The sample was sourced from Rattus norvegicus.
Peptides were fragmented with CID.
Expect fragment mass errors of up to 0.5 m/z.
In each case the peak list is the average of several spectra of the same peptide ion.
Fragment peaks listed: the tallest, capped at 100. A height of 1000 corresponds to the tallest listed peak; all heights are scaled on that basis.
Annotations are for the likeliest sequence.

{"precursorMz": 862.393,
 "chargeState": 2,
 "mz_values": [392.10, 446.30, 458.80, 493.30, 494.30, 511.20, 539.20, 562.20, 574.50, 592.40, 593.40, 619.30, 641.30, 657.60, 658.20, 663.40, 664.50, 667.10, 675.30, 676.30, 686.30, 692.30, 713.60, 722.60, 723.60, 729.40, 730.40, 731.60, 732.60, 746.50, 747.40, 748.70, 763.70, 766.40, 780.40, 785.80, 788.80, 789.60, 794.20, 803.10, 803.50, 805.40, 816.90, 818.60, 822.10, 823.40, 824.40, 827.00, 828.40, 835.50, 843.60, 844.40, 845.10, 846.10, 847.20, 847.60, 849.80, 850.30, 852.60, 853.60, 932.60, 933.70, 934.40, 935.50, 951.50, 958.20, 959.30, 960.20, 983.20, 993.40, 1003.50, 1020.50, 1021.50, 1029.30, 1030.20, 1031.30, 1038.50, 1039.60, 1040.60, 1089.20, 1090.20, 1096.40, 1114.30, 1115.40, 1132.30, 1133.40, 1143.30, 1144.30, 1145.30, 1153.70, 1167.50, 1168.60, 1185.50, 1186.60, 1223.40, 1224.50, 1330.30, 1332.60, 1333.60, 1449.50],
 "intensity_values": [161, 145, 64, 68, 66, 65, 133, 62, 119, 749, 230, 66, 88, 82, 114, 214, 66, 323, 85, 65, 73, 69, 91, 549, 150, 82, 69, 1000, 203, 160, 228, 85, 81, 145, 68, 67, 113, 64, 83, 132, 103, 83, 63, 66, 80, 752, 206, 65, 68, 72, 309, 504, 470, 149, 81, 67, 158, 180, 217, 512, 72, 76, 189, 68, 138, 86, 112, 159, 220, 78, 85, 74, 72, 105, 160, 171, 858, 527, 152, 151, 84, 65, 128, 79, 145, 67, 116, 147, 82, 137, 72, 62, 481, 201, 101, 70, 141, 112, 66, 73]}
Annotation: y5 592.40, y6 +A 663.40, y7 +C 766.40, y8 +G 823.40, y9 +Q 951.50, y10 +S 1038.50, y11 +F 1185.50, y12 +F 1332.60, y12++ 667.10, y13++ +E 731.60, b3 +FDE 392.10, b4 +F 539.20, b5 +F 686.30, b10 1132.30, b13 +PGY 1449.50, y9-NH3 934.40, y10-H2O 1020.50, y11-H2O 1167.50, a4 511.20, prec-H2O++ 853.60, y6 M+1 664.50, y8 M+1 824.40, y9-NH3 M+1 935.50, y10 M+1 1039.60, b10 M+1 1133.40, y11 M+1 1186.60, y12 M+1 1333.60
ID: FDEFFSQGCAPGYKK - almost certain, 99%
Modified residues: none; From protein: Serotransferrin (Tf, P12346); Location: 497-511; Order not fixed by the main ion series: F1-D2, P11-Y13